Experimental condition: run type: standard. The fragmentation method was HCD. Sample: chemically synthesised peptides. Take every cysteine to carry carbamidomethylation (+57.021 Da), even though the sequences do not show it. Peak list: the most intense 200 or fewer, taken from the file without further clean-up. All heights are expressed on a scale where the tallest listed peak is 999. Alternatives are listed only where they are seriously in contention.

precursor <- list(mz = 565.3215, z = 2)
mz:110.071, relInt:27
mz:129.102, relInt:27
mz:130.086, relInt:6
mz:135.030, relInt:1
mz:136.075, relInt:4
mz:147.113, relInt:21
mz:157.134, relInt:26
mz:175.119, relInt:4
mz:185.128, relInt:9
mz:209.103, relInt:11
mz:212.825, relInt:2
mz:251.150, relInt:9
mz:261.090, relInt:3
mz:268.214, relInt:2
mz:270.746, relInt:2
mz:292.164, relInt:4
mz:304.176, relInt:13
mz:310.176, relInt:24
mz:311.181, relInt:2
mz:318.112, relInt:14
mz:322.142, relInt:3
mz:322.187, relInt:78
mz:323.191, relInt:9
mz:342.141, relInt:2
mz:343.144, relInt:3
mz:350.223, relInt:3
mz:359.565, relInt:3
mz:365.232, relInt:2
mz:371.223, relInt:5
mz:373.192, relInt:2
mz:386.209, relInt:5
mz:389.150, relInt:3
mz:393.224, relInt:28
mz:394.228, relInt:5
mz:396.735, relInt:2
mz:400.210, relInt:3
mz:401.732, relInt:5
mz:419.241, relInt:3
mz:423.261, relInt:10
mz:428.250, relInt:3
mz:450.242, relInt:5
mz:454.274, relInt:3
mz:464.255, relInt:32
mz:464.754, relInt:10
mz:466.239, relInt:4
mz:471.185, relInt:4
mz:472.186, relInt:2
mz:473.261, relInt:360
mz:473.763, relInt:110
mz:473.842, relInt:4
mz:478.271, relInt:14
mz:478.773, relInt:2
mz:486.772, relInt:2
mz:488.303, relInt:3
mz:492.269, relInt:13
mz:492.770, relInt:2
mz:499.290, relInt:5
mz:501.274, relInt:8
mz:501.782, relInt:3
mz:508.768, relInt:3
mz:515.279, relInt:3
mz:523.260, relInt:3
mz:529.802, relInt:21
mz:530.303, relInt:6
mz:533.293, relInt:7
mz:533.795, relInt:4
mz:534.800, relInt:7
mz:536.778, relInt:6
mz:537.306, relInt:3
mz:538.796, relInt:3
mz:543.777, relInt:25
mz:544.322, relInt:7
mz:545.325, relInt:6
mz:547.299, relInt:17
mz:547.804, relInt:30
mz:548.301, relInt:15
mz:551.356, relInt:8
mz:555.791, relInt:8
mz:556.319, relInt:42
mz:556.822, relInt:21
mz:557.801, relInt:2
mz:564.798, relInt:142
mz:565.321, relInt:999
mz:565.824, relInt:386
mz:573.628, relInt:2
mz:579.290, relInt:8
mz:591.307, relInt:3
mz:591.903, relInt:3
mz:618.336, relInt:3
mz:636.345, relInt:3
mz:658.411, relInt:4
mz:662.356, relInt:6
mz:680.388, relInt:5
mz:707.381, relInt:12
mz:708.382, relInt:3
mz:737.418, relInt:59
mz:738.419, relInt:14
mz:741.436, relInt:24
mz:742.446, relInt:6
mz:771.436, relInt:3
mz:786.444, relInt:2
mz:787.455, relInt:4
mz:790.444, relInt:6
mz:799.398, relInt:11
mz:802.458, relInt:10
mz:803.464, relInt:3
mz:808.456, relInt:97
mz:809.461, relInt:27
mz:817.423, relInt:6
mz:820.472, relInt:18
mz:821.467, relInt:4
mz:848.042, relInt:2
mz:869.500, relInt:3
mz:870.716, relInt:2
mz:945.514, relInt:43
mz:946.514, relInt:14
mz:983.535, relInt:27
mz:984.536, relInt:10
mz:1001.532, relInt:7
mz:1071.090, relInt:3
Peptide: AIHAGEKLYK
Reliability: 99%
Monoisotopic mass: 1128.6291 Da | Intensity explained: 84% | Neutral mass: 1128.628 Da
Fragment assignments: imm H 110.071; y1-H2O 129.102; y1-NH3 130.086; imm Y 136.075; y1 147.113; a2 157.134; b2 185.128; internal-HA 209.103; internal-IH 251.150; y2-H2O 292.164; b3-H2O 304.176; y2 310.176; y2 isotope 311.181; b3 322.187; b3 isotope 323.191; a4 365.232; b4 393.224; b4 isotope 394.228; b8-H2O++ 401.732; y3 423.261; internal-GEKL 428.250; b5 450.242; y8-H2O++ 464.255; y8-H2O++ isotope 464.754; y8++ 473.261; y8++ isotope 473.763; b9++ 492.269; b9++ isotope 492.770; y9++ 529.802; y9++ isotope 530.303; y4 551.356; prec-H2O++ 556.319; prec-H2O++ isotope 556.822; prec++ 565.321; prec++ isotope 565.824; b6 579.290; b7 707.381; b7 isotope 708.382; y6 737.418; y6 isotope 738.419; y7-H2O 790.444; b8-H2O 802.458; b8-H2O isotope 803.464; y7 808.456; y7 isotope 809.461; b8 820.472; b8 isotope 821.467; y8 945.514; y8 isotope 946.514; b9 983.535; b9 isotope 984.536